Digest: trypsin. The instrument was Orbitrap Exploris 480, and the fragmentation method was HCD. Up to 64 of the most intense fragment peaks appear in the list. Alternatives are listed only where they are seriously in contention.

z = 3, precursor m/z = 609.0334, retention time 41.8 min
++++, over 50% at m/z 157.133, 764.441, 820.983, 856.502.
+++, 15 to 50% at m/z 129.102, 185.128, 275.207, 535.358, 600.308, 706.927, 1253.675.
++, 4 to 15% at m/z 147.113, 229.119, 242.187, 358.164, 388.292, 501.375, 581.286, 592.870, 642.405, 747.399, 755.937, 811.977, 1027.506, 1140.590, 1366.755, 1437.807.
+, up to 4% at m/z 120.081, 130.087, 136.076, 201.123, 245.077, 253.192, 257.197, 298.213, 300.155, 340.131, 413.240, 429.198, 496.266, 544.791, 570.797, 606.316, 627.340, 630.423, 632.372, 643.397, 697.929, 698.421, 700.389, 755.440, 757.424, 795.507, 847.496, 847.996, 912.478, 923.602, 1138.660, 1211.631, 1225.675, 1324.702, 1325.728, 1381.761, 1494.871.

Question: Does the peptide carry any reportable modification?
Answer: No modification to report.

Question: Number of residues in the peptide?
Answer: Its length is 16 residues.

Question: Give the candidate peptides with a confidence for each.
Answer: LAIDEVDARIVELLKK
Conf.: firm
Other possibilities: -

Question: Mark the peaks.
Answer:
129.10	y1-H2O
130.09	y1-NH3
147.11	y1
157.13	a2
185.13	b2
201.12	ID-CO internal
229.12	ID internal
242.19	LK internal
245.08	DE internal
257.20	y2-H2O
275.21	y2
298.21	b3
300.16	AID internal
388.29	y3
413.24	b4
429.20	AIDE internal
501.38	y4
535.36	y9++
592.87	y10++
630.42	y5
642.41	y11++
697.93	y12-H2O++
698.42	y12-NH3++
706.93	y12++
755.44	y13-H2O++
764.44	y13++
811.98	y14-H2O++
820.98	y14++
847.50	y15-H2O++
848.00	y15-NH3++
856.50	y15++
1324.70	b12
1437.81	b13